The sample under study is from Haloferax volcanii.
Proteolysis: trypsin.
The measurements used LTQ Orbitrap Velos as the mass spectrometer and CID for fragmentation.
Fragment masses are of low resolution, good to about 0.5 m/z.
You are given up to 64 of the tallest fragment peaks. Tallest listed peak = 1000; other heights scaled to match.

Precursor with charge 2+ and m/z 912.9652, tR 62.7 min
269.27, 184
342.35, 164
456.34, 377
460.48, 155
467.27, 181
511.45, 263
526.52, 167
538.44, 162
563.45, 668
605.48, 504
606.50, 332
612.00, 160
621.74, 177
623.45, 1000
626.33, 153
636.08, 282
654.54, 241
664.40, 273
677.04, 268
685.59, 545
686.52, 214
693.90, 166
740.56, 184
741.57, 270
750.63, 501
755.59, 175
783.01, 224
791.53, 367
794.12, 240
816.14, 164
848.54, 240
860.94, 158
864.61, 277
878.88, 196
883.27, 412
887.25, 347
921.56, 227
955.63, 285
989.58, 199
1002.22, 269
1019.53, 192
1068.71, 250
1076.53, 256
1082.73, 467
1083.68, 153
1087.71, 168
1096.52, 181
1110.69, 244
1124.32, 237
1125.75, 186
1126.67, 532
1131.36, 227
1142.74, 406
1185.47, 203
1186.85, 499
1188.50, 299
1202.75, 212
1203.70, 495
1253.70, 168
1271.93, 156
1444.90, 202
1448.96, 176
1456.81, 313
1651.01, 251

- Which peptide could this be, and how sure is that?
  NVLEVKGFEADERYR
How sure: 99%

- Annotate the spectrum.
  623.45: y4, 1142.74: y9, 636.08: y10++, 685.59: y11++, 456.34: b4, 740.56: b7, 1087.71: b10, 1202.75: b11, 1651.01: b14, 921.56: y7-NH3, 1253.70: y10-NH3, 538.44: b5-NH3

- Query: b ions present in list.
  b4, b7, b10, b11 and b14.